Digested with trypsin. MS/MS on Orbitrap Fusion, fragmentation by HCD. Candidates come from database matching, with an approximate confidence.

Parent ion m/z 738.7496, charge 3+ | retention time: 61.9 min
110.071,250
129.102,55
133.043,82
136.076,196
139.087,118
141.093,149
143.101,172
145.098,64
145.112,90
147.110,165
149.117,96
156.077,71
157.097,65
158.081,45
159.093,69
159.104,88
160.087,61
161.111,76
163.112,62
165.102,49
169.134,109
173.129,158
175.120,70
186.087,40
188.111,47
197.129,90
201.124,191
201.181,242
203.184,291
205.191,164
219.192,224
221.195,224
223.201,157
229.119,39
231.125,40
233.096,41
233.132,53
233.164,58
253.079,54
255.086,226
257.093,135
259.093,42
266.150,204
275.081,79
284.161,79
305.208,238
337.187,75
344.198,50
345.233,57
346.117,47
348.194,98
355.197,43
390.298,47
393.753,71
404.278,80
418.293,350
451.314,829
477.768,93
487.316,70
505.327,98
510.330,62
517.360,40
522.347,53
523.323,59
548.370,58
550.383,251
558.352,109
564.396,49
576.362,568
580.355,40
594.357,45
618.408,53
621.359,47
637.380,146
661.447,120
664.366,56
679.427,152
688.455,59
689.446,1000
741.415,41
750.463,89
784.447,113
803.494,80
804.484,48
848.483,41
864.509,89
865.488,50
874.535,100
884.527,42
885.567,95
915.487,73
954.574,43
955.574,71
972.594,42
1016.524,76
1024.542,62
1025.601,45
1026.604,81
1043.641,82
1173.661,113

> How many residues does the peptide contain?
15 residues.

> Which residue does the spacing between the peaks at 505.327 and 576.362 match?
The difference is 71.035, which corresponds to alanine (A), residue mass 71.037.

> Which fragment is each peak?
451.314: y1
550.383: y2
679.427: y3
750.463: y4
864.509: y5
1024.542: y6
418.293: b1
505.327: b2
576.362: b3
689.446: b4
885.567: b6
972.594: b7
1043.641: b8
487.316: b2-H2O
558.352: b3-H2O
390.298: a1
548.370: a3
266.150: int. PVS-H2O
284.161: int. PVS
346.117: int. C[+57.0215]NA
355.197: int. PVSA
133.043: imm C(cam)

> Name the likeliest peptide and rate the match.
[+304.2054]-LSAIPVSAFC[+57.0215]NAEVK[+304.2054] (very high)

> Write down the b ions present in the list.
b1, b2, b3, b4, b6, b7 and b8.

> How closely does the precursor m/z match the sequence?
Calculated m/z: 738.7519; error: -3.1 ppm.

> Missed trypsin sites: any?
None.